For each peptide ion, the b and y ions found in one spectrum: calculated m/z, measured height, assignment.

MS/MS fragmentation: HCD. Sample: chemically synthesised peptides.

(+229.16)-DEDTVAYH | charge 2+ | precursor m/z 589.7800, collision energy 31
1023.483 49 b7; 860.420 82 b6; 789.383 30 b5; 690.314 17 b4
590.293 8 y5; 589.267 24 b3; 474.240 2 b2; 390.177 12 y3
345.197 2 b1; 319.140 32 y2; 156.077 100 y1

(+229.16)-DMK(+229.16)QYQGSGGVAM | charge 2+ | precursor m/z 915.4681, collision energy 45
1252.676 1 b6; 1124.617 3 b5; 961.554 7 b4; 833.496 8 b3
755.890 10 b10^2; 727.379 12 b9^2; 698.868 10 b8^2; 655.352 16 b7^2
626.842 19 b6^2; 476.238 28 b2; 345.197 100 b1; 221.095 15 y2
150.058 36 y1

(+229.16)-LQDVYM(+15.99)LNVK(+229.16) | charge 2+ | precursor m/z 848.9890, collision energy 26
1111.638 10 y7; 1012.570 5 y6; 848.472 100 b5; 685.408 10 b4
589.387 5 y3; 586.340 24 b3; 475.344 5 y2; 471.313 5 b2
376.276 14 y1; 343.254 10 b1

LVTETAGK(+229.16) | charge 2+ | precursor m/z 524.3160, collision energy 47
835.472 14 y6; 734.425 9 y5; 605.382 52 y4; 504.334 63 y3
433.297 100 y2; 376.276 29 y1; 314.207 5 b3; 213.160 30 b2

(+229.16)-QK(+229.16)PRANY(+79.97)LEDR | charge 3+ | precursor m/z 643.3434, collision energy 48
960.382 2 y7; 889.345 1 y6; 775.302 1 y5; 715.487 3 b2
577.364 6 b6^2; 532.273 2 y4; 484.824 4 b4^2; 419.188 3 y3
358.229 21 b1; 290.146 43 y2; 175.119 100 y1

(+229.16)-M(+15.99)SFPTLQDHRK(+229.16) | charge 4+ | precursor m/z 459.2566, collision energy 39
669.436 4 y3; 612.357 72 y8^2; 611.306 20 b3; 563.830 42 y7^2
513.306 31 y6^2; 486.607 2 y10^3; 464.238 77 b2; 456.764 14 y5^2
408.573 3 y8^3; 392.735 3 y4^2; 377.206 38 b1; 376.276 24 y1
335.222 100 y3^2; 266.692 2 y2^2